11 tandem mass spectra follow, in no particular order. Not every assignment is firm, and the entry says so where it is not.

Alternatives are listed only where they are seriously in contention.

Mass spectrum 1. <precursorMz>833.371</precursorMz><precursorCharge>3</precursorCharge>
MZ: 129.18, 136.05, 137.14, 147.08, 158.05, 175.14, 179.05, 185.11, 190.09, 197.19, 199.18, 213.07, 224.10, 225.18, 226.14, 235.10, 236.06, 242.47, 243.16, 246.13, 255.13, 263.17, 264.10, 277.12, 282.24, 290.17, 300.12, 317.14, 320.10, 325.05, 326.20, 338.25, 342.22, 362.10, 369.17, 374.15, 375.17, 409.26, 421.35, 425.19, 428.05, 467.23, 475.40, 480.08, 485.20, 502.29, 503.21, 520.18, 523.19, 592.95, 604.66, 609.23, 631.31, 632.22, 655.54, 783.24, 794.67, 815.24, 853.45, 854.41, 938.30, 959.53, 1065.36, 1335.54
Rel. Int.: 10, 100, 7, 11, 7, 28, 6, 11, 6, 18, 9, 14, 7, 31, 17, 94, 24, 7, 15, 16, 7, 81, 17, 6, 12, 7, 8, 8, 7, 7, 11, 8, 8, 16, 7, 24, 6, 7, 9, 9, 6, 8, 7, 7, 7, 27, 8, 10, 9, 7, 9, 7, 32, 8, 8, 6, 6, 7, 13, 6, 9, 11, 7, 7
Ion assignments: -
Likeliest peptide: not identified

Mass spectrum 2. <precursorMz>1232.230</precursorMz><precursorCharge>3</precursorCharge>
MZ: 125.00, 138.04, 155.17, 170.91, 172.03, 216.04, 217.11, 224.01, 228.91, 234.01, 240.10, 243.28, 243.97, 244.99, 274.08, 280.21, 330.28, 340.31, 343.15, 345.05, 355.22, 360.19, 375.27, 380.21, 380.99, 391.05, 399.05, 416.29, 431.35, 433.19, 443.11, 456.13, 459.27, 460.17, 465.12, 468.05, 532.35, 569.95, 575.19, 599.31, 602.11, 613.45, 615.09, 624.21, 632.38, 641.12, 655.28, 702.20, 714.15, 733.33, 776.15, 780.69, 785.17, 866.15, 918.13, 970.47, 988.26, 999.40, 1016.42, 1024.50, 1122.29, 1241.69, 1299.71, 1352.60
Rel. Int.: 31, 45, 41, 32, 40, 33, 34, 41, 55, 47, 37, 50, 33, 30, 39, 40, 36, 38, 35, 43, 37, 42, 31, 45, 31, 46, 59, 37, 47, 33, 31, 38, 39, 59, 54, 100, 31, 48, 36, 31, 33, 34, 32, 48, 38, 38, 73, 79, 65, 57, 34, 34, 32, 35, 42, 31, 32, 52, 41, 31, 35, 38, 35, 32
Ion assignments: -
Likeliest peptide: no confident match

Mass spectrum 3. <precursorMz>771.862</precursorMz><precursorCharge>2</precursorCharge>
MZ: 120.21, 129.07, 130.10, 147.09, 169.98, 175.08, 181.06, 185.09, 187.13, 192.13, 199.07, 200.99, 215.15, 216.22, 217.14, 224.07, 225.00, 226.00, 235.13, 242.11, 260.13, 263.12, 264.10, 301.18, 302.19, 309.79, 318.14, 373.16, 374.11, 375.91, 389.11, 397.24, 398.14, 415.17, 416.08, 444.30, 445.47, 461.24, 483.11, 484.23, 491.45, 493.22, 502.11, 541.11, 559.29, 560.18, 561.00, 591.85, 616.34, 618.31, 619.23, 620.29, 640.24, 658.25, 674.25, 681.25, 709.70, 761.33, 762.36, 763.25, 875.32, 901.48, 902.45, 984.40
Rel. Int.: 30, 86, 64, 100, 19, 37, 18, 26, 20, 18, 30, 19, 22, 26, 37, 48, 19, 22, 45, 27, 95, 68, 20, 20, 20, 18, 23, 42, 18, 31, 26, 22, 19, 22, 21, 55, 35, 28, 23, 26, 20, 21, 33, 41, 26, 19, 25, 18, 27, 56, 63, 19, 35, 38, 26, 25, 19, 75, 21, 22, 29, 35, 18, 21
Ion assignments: -
Likeliest peptide: no confident match

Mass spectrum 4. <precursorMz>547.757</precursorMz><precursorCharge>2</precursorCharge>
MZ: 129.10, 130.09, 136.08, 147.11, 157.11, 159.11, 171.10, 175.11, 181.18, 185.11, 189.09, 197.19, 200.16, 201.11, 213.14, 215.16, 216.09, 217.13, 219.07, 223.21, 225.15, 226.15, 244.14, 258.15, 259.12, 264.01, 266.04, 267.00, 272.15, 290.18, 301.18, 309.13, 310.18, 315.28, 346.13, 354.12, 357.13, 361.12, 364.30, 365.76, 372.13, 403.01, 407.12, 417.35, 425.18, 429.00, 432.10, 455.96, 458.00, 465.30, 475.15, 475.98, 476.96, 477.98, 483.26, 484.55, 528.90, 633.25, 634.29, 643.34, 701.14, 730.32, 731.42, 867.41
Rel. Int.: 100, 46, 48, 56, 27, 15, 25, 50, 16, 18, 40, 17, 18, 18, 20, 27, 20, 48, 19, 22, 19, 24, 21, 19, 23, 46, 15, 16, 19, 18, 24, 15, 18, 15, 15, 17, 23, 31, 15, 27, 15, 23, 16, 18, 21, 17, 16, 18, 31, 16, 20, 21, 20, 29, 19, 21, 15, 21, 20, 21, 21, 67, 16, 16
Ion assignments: -
Likeliest peptide: unknown

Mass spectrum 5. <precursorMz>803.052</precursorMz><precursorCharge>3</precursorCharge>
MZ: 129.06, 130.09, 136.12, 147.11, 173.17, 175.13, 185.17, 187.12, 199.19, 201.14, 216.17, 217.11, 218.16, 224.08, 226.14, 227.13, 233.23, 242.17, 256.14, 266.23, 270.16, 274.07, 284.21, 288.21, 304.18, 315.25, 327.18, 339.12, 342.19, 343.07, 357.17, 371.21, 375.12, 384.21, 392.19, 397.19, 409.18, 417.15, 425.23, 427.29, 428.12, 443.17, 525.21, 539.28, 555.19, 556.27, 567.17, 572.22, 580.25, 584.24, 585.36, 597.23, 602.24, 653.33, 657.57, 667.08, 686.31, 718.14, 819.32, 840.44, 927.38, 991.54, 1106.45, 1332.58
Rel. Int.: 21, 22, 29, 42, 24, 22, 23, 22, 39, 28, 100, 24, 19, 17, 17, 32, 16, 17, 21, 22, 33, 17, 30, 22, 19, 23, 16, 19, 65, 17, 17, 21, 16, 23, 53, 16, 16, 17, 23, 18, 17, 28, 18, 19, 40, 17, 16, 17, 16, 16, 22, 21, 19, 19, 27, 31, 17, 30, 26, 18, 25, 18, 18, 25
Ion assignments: -
Likeliest peptide: none found

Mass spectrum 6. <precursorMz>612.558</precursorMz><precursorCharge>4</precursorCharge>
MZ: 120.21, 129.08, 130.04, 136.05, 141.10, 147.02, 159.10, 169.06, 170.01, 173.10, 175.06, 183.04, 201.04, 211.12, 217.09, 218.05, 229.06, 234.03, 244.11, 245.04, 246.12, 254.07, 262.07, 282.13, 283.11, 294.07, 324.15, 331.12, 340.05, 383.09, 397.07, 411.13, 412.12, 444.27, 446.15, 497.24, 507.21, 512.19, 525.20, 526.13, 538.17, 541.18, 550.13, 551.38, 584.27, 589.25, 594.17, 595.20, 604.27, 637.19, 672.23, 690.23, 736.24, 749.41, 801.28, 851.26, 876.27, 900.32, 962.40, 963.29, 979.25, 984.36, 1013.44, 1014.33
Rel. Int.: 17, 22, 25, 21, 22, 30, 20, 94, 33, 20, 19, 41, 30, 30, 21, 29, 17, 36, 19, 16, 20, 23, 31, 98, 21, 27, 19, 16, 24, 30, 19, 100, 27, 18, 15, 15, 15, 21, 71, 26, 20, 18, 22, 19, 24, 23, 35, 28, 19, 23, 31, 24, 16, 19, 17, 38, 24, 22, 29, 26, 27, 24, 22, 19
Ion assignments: -
Likeliest peptide: no confident match

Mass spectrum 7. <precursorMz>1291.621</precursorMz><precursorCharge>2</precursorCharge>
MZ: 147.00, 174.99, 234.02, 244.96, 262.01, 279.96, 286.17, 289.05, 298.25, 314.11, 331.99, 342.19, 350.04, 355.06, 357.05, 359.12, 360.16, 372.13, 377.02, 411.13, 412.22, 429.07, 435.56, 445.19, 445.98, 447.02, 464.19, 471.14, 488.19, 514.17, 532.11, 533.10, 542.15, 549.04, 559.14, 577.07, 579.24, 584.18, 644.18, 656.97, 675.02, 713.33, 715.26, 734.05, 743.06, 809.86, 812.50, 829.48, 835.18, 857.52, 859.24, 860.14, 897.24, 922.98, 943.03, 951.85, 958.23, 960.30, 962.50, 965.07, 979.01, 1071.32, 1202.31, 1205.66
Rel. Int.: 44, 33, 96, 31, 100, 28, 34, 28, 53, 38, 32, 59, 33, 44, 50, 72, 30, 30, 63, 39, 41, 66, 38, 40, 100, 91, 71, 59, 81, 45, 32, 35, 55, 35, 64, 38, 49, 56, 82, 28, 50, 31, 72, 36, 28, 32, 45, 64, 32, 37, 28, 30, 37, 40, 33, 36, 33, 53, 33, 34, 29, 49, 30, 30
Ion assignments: -
Likeliest peptide: no confident match

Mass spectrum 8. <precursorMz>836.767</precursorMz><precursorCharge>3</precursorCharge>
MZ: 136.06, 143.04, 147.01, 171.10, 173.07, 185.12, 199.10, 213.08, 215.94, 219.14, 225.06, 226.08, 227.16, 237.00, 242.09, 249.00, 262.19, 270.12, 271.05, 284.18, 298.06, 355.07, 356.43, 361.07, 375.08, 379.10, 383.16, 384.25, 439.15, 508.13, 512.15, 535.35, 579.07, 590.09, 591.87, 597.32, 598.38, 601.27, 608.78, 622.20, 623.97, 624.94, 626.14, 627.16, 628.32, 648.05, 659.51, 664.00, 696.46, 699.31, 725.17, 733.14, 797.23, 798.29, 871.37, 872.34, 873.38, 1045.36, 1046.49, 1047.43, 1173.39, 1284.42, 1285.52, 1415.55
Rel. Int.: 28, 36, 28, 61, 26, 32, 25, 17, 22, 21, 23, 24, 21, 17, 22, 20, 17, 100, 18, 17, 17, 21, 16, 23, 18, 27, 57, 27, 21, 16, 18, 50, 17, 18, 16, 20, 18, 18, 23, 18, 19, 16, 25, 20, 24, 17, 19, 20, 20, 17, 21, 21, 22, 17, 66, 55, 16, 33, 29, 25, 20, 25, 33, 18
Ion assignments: -
Likeliest peptide: unassigned

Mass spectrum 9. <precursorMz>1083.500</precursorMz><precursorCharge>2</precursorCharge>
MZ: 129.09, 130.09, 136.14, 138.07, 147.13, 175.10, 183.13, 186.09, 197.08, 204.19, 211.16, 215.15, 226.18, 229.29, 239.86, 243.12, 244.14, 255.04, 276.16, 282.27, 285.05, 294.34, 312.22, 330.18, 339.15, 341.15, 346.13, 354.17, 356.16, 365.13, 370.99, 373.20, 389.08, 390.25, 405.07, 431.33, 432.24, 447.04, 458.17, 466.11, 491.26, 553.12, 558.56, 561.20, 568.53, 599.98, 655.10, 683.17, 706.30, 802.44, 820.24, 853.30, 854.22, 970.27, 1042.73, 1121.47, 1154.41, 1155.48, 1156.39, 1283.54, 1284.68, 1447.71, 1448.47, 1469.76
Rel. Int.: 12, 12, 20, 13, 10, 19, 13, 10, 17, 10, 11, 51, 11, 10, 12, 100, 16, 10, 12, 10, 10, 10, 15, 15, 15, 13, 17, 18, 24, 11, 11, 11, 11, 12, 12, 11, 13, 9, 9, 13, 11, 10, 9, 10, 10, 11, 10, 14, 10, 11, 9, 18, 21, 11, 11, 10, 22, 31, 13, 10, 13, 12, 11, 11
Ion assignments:
- y1 +K, 147.13
- y2 +E, 276.16
- y3 +E, 405.07
- b2 +EL, 243.12
- b3 +L, 356.16
- y1-H2O, 129.09
- y1-NH3, 130.09
- b13-H3PO4, 1469.76
- a2, 215.15
Likeliest peptide: ELLS(+79.97)RPPTTEVPS(+79.97)PPEEK
How sure: 25%
Not ruled out: ELLSRPPTT(+79.97)EVPS(+79.97)PPEEK [15%]; ELLSRPPT(+79.97)TEVPS(+79.97)PPEEK [15%]; EMERLRMSLAEELSTY(+79.97)K [5%]

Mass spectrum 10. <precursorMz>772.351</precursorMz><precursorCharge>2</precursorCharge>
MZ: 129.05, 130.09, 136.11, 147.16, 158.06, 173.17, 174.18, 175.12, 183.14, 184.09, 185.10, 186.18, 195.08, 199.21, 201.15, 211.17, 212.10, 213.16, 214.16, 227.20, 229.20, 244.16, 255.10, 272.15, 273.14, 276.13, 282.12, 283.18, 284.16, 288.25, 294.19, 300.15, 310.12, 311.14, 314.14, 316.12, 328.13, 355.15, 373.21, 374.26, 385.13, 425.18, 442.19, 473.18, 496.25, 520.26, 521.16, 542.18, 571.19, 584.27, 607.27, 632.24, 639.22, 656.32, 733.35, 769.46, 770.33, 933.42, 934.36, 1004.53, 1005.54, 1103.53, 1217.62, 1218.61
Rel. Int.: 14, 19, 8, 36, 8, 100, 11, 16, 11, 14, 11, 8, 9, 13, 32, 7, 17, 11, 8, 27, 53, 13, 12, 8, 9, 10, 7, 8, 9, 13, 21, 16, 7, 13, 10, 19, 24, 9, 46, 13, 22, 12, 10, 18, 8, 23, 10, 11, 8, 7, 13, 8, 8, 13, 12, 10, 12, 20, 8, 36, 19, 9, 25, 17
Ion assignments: -
Likeliest peptide: no confident match

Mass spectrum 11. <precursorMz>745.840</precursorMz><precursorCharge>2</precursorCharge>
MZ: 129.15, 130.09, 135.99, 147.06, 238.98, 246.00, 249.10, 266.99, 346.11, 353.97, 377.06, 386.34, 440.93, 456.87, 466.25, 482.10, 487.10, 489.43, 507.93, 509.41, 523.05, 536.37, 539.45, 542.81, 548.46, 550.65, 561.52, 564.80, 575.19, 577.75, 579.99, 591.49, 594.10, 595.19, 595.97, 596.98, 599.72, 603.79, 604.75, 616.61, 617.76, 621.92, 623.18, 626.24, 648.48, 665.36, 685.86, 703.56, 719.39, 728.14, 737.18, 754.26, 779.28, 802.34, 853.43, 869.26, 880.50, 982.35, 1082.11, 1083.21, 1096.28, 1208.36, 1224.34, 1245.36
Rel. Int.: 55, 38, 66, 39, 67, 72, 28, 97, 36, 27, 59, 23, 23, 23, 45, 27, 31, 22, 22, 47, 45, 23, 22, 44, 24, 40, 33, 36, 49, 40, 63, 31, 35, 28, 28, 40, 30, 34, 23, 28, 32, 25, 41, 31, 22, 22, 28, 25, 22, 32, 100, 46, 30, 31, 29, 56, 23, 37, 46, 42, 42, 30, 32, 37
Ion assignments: -
Likeliest peptide: unassigned

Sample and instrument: Species of origin: Mus musculus. The measurements were made on Orbitrap Fusion Lumos. The fragment scans are low resolution (about ±0.5 m/z).